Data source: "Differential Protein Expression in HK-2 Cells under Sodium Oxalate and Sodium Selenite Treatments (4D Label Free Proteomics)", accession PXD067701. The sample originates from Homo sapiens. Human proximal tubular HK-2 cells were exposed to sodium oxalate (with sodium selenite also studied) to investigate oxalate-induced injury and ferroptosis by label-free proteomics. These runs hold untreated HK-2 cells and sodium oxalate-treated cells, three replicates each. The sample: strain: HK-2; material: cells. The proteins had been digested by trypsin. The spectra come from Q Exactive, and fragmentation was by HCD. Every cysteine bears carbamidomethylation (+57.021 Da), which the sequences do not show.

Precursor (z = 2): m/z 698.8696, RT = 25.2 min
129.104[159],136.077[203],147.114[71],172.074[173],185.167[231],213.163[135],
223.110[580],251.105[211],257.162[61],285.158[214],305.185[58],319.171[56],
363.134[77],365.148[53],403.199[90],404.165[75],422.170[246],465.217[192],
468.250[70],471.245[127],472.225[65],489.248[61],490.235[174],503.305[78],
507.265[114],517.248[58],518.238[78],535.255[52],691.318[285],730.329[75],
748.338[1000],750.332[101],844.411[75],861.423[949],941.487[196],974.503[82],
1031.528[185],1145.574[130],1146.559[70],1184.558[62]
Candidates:
  LVENPGGYVAYSK (confidence 80%)
  anything else (confidence 20%)
Annotated peaks: 129.104 is y1-H2O; 136.077 is Y immonium; 147.114 is y1; 185.167 is a2; 213.163 is b2; 468.250 is y4; 471.245 is y9^2; 844.411 is y8; 941.487 is y9; 1145.574 is b11-H2O; 1146.559 is b11-NH3; 1184.558 is y11